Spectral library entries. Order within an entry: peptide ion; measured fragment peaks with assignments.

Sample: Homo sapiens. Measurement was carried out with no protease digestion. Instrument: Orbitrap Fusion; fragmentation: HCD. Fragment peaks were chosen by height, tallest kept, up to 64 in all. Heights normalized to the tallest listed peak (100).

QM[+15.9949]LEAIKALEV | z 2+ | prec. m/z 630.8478
	101.071/4% a1
	102.055/5% imm E
	118.086/11% y1
	120.081/7%
	129.102/34%
	157.134/10% internal AI-CO
	166.097/5%
	167.082/17%
	173.481/5%
	183.113/12%
	184.108/6%
	185.129/7% internal AI
	194.092/5%
	195.076/29%
	195.113/5%
	203.139/5%
	214.086/5%
	215.139/9% internal LE-CO
	229.118/29% y2-H2O
	243.134/26% internal LE
	247.129/9% y2
	258.091/8% b2-H2O
	259.075/37% b2-NH3
	276.101/12% b2
	280.166/5%
	313.224/6% internal AIK
	314.171/22% internal LEA
	344.164/8%
	372.159/18% b3-NH3
	384.261/5% internal AIKA
	433.234/5%
	436.219/5%
	442.238/5% b8-H2O^2+
	442.267/14% internal EAIK
	495.294/5%
	500.218/8% b4-H2O
	501.203/15% b4-NH3
	507.257/9%
	559.346/25% y5
	563.795/5% b10-NH3^2+
	571.255/14% b5-H2O
	572.240/20% b5-NH3
	572.308/9% b10^2+
	589.266/5% b5
	589.843/7%
	608.377/5%
	620.343/6%
	621.843/100% precursor-H2O^2+
	626.388/15%
	672.430/10% y6
	684.339/18% b6-H2O
	685.328/15% b6-NH3
	701.366/7%
	702.353/9% b6
	739.472/5%
	743.467/14% y7
	755.430/5%
	868.514/5%
	872.510/10% y8
	884.456/15% b8-NH3
	985.593/11% y9
	997.539/14% b9-NH3
	1014.565/8% b9
	1126.580/9% b10-NH3
ID confidence: 99%